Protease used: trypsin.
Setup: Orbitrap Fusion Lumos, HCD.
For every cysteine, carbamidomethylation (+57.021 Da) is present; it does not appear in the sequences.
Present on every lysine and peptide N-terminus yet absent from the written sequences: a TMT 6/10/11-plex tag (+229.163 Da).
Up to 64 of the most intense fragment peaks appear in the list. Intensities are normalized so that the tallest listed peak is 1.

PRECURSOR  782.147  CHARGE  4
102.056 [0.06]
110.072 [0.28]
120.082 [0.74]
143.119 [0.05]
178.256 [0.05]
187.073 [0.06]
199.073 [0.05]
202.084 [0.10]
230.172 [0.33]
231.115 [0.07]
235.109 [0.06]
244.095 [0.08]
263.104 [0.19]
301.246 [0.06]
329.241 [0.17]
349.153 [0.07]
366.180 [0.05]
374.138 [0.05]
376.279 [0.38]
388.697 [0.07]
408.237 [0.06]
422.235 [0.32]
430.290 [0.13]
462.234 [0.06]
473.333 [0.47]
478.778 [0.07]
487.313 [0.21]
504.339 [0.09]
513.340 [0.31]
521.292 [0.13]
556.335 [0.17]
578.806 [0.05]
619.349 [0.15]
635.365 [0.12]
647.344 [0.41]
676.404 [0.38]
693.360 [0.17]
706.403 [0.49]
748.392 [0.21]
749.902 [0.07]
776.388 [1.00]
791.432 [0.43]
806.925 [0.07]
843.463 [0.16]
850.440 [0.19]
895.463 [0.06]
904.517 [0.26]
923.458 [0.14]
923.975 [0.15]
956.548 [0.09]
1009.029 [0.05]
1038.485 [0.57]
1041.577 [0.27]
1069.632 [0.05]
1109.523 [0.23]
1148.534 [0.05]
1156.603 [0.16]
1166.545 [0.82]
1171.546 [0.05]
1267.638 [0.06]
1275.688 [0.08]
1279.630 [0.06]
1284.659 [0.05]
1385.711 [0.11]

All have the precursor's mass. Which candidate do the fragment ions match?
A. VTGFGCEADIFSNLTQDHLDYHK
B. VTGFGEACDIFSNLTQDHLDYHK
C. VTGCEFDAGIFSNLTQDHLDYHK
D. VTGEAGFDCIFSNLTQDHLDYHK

(C)
A count of matched b and y ions gives 21 for A, 21 for B, 27 for C and 21 for D.

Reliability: 0.99
Matched peaks: 102.056 (imm. E), 110.072 (imm. H), 120.082 (imm. F), 187.073 (internal DA), 202.084 (internal SN), 230.172 (intact tag), 235.109 (internal FS), 244.095 (internal QD), 263.104 (internal FD), 301.246 (a1), 329.241 (b1), 349.153 (internal FSN), 366.180 (internal DHL), 376.279 (y1), 430.290 (b2), 487.313 (b3), 513.340 (y2), 521.292 (y6^2), 578.806 (y7^2), 619.349 (a4), 647.344 (b4), 676.404 (y3), 693.360 (y9^2), 748.392 (a5), 749.902 (y10^2), 776.388 (b5), 791.432 (y4), 806.925 (y11^2), 850.440 (y12^2), 895.463 (a6), 904.517 (y5), 923.458 (b6), 923.975 (y13^2), 1009.029 (y15^2), 1038.485 (b7), 1041.577 (y6), 1109.523 (b8), 1148.534 (b9-18), 1156.603 (y7), 1166.545 (b9), 1267.638 (y8-17), 1279.630 (b10), 1284.659 (y8), 1385.711 (y9)